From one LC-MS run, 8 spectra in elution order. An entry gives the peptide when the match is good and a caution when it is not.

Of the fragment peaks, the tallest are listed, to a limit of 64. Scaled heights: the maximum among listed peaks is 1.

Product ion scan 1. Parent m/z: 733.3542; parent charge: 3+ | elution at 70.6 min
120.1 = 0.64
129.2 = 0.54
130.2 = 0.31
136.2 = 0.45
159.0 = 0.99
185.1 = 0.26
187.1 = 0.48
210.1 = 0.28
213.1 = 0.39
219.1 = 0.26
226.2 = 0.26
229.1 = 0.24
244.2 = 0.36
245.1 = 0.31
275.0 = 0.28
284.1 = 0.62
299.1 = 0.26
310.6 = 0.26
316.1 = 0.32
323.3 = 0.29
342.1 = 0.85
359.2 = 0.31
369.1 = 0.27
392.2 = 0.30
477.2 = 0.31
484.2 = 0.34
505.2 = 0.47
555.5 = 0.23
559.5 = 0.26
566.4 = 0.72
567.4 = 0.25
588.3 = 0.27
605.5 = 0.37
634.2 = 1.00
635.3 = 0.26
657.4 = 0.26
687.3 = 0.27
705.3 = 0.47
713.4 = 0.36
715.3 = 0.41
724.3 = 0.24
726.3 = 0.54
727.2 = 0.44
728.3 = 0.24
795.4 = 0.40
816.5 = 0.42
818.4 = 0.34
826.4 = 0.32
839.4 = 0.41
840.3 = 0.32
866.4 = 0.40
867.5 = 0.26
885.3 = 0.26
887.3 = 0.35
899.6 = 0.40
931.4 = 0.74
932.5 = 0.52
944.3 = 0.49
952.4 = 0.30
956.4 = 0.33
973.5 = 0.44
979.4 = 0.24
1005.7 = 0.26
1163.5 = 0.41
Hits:
1. SMGGKEDLIWELLNQAQEH, near certain
Annotation:
  159.0 imm W
  219.1 b2+
  484.2 y4+
  559.5 b10++
  634.2 y10++
  687.3 b7-H2O+
  705.3 b7+
  726.3 y6+
  818.4 b8+
  839.4 y7+
  931.4 b9+
  932.5 b9+ isotope
  952.4 y8+

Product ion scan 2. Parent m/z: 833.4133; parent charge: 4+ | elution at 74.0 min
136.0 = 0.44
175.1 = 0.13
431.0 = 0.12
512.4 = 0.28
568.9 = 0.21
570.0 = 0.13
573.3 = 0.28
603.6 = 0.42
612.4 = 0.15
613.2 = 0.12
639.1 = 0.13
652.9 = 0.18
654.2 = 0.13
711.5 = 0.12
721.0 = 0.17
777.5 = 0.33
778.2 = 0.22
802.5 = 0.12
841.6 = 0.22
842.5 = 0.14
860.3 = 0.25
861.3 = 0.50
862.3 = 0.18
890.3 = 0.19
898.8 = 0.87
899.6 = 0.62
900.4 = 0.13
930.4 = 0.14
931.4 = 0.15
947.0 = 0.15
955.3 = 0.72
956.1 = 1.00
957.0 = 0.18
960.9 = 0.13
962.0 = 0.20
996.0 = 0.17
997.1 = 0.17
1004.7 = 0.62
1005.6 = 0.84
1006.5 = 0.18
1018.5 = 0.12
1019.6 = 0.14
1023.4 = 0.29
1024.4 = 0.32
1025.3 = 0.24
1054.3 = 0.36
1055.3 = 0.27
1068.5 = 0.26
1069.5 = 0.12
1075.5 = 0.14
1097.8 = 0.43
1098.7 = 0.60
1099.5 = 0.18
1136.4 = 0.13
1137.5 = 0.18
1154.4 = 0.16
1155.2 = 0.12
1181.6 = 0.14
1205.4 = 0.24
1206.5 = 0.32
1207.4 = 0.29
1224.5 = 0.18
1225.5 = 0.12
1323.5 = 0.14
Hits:
1. RMPC[+57.0215]AEDYLSVVLN[+0.9840]QLC[+57.0215]VLHEKTPVSDR, toss-up
2. RMPC[+57.0215]AEDYLSVVLNQ[+0.9840]LC[+57.0215]VLHEKTPVSDR, long shot
Too few site-determining ions to place the modification firmly.
Annotation for the leading candidate:
  136.0 imm Y
  175.1 y1+
  431.0 b7++
  512.4 b8++
  568.9 b9++
  573.3 y5+
  612.4 b10++
  711.5 b12++
  721.0 y12++
  777.5 y13++
  802.5 y7+
  841.6 y14++
  860.3 b7+
  898.8 y15++
  931.4 y8+
  955.3 y16++
  1004.7 y17++
  1023.4 b8+
  1054.3 y18++
  1068.5 y9+
  1069.5 y9+ isotope
  1075.5 b18++
  1097.8 y19++
  1136.4 b9+
  1181.6 y10+
  1205.4 b10-H2O+
  1206.5 b10-NH3+
  1207.4 b10-NH3+ isotope

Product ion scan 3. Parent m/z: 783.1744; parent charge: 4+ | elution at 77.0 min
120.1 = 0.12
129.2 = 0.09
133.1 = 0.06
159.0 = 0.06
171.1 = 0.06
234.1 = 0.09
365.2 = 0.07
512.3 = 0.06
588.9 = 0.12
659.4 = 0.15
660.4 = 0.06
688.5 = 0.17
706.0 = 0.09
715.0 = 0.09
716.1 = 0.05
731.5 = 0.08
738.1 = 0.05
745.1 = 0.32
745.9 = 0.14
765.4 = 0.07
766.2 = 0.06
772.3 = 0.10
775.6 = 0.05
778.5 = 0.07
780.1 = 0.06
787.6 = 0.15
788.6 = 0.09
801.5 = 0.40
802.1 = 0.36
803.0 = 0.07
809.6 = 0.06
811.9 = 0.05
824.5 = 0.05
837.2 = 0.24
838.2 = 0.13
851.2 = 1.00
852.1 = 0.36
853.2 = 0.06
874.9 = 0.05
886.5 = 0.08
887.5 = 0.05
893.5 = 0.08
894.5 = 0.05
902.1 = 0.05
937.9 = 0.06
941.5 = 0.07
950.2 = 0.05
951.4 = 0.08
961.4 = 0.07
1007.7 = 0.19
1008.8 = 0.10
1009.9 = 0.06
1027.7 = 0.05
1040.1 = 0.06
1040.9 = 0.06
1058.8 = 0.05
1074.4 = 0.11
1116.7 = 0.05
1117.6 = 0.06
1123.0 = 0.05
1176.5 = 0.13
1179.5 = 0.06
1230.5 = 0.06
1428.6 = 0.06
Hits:
1. TIVRFNRPFLMIIVPTDTQNIFFMSK via the M+1 peak, very likely
Annotation:
  120.1 imm F
  129.2 y1-H2O+
  234.1 y2+
  365.2 y3+
  512.3 y4+
  659.4 y5+
  660.4 y5+ isotope
  688.5 b11++
  706.0 b18+++ or y12-H2O++
  715.0 y12++
  731.5 b6+
  745.1 b12++
  772.3 y6+
  778.5 p-H2O++++
  801.5 b13++
  811.9 y14-H2O++
  851.2 b14++
  886.5 y7+
  950.2 b16++
  1007.7 b17++
  1230.5 y10+
  1428.6 y12+

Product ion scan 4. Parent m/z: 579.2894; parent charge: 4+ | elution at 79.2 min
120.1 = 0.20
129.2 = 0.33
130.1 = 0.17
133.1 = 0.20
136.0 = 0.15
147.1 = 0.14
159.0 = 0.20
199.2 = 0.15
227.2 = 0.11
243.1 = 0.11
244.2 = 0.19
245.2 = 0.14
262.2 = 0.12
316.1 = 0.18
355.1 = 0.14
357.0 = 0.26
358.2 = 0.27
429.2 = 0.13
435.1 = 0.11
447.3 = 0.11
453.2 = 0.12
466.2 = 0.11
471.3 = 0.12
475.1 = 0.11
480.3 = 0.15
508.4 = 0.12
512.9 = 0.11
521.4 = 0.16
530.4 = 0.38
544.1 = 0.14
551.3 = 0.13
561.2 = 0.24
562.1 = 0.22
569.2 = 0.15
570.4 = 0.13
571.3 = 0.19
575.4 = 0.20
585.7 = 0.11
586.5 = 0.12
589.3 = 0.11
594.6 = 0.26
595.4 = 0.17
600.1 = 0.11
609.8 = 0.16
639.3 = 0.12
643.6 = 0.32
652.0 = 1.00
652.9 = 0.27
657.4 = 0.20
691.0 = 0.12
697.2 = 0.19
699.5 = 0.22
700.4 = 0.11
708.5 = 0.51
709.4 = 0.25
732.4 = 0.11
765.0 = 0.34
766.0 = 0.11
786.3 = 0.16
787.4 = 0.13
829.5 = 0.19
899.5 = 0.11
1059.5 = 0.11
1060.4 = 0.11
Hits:
1. EDLIWELLNQ[+0.9840]AQEHFGKDK, long shot
2. EDLIWELLN[+0.9840]QAQEHFGKDK, long shot
3. EDLIWELLNQAQ[+0.9840]EHFGKDK, long shot
Too few site-determining ions to place the modification firmly.
Annotation for the leading candidate:
  120.1 imm F
  129.2 y1-H2O+
  147.1 y1+
  159.0 imm W
  227.2 b2-H2O+
  244.2 y2-H2O+
  262.2 y2+
  358.2 b3+
  447.3 y4+
  453.2 b4-H2O+
  471.3 b4+
  530.4 y9++
  652.0 y11++
  657.4 b5+
  691.0 y17+++
  708.5 y12++
  765.0 y13++
  786.3 b6+
  829.5 y14++
  899.5 b7+
  1059.5 y9+

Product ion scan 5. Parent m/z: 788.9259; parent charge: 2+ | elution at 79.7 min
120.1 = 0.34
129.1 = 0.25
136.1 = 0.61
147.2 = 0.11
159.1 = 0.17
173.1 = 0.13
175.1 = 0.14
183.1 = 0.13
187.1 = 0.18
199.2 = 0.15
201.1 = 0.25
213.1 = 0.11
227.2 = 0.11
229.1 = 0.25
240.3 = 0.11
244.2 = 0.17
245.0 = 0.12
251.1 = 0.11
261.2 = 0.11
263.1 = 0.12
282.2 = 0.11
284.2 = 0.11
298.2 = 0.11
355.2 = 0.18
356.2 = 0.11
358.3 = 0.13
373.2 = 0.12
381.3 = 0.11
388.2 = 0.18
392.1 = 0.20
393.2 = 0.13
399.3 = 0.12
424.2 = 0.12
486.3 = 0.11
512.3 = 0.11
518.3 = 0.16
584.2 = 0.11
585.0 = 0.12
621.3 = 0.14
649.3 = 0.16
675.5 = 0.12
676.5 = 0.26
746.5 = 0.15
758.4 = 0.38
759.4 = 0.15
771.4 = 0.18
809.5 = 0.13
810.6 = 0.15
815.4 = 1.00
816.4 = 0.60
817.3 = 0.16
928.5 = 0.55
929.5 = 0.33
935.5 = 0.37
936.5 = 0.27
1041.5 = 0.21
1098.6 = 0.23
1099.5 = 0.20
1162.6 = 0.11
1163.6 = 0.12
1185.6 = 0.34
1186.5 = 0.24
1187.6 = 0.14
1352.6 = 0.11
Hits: not identified

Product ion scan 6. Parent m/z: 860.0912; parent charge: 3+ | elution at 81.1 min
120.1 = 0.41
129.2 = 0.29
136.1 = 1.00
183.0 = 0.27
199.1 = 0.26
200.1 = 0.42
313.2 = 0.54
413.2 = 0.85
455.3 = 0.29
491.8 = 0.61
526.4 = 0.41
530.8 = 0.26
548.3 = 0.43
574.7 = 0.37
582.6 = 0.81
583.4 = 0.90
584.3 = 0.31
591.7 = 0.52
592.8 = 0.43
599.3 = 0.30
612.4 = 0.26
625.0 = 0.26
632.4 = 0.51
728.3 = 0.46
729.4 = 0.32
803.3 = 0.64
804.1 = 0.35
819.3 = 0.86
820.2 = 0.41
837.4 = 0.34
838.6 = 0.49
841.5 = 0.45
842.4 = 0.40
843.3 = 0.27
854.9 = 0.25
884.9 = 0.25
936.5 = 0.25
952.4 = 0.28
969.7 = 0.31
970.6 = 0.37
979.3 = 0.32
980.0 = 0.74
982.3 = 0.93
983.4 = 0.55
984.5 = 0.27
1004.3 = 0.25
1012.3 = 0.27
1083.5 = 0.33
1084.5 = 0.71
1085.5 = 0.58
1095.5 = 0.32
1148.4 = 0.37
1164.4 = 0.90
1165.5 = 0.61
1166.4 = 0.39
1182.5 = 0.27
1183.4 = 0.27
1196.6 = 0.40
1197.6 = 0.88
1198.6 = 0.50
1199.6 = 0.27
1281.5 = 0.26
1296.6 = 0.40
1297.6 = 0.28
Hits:
1. Q[+0.9840]NLLRPMQLSVTEDGYIHYGDK, long shot
Annotation:
  129.2 y1-H2O+
  136.1 imm Y
  491.8 b8++
  548.3 b9++
  591.7 b10++
  952.4 y8+
  982.3 b8+
  983.4 b8+ isotope
  1095.5 b9+
  1182.5 b10+
  1196.6 y10+
  1281.5 b11+

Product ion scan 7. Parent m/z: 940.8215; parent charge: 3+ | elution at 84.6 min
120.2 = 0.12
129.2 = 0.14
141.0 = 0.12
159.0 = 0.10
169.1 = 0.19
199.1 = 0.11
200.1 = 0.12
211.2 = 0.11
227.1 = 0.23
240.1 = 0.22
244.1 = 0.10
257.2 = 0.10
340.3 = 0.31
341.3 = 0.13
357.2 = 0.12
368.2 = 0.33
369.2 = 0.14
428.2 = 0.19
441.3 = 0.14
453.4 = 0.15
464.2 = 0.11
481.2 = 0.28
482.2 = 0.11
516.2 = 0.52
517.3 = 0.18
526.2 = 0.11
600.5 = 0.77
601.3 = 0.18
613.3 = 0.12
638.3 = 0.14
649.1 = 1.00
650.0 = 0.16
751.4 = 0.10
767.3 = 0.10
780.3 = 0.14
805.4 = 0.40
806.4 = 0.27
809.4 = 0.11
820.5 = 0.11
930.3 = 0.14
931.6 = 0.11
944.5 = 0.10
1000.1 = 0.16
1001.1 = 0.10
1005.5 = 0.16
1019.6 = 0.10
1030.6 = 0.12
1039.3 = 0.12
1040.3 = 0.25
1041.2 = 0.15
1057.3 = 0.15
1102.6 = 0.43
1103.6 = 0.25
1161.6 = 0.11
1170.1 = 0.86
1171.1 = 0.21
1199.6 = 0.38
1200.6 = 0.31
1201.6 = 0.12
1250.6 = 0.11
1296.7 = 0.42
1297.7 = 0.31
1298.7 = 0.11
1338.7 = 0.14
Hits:
1. WSPELPVC[+57.0215]APIIC[+57.0215]PPPSIPTFATLR via the M+1 peak, long shot
Annotation:
  159.0 imm W
  600.5 y11++
  613.3 b5+
  649.1 y12++
  805.4 y7+
  806.4 y7+ isotope
  809.4 b7+
  1005.5 y9+
  1102.6 y10+
  1103.6 y10+ isotope
  1199.6 y11+
  1200.6 y11+ isotope
  1250.6 b11+
  1296.7 y12+
  1297.7 y12+ isotope

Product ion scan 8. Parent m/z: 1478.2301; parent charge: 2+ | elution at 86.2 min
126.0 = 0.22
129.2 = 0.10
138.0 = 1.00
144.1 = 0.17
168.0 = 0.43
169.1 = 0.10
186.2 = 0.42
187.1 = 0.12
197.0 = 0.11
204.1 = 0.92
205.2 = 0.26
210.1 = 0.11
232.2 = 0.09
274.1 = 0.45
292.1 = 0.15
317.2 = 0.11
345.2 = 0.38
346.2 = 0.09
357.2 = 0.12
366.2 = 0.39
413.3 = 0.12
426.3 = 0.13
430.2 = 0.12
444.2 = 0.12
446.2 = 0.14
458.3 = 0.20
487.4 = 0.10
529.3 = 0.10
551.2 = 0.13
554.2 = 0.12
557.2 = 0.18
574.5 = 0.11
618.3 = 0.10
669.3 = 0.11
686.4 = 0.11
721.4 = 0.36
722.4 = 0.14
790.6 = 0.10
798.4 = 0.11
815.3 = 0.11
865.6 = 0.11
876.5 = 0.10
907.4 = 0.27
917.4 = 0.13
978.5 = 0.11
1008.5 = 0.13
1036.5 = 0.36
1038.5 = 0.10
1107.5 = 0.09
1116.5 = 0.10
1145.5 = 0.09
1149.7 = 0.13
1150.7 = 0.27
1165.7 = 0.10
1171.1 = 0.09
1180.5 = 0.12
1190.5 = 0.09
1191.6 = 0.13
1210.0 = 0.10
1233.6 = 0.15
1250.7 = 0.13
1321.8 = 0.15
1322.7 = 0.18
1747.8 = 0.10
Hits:
1. TNEIVEEQ[+0.9840]YTPQSLATLESVFQELGK via the M+1 peak, likely
2. TNEIVEEQYTPQ[+0.9840]SLATLESVFQELGK via the M+1 peak, long shot
Annotation for the leading candidate:
  129.2 y1-H2O+
  186.2 y2-H2O+
  204.1 y2+
  317.2 y3+ or a3+
  345.2 b3+
  430.2 a4+
  446.2 y4+
  458.3 b4+
  529.3 a5+
  557.2 b5+
  574.5 y5+
  669.3 b6-NH3+
  686.4 b6+
  721.4 y6+
  722.4 y6+ isotope
  798.4 b7-NH3+
  815.3 b7+
  907.4 y8+
  1036.5 y9+
  1107.5 b9+
  1149.7 y10+
  1180.5 a10+
  1190.5 b10-H2O+
  1191.6 b10-NH3+
  1233.6 y11-NH3+
  1250.7 y11+
  1321.8 y12+

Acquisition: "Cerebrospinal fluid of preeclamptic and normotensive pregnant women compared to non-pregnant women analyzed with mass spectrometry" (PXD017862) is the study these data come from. This one is from Homo sapiens. CSF (1 mL) taken before anesthetic administration, centrifuged within one hour, stored at -80 °C; label-free LC-MS/MS on an Orbitrap Fusion Lumos. Experimental condition: material: cerebrospinal fluid. The peptides come from proteins digested with trypsin. These are HCD spectra acquired on Orbitrap Fusion Lumos. Low-resolution MS/MS; allow 0.5 m/z on fragment masses.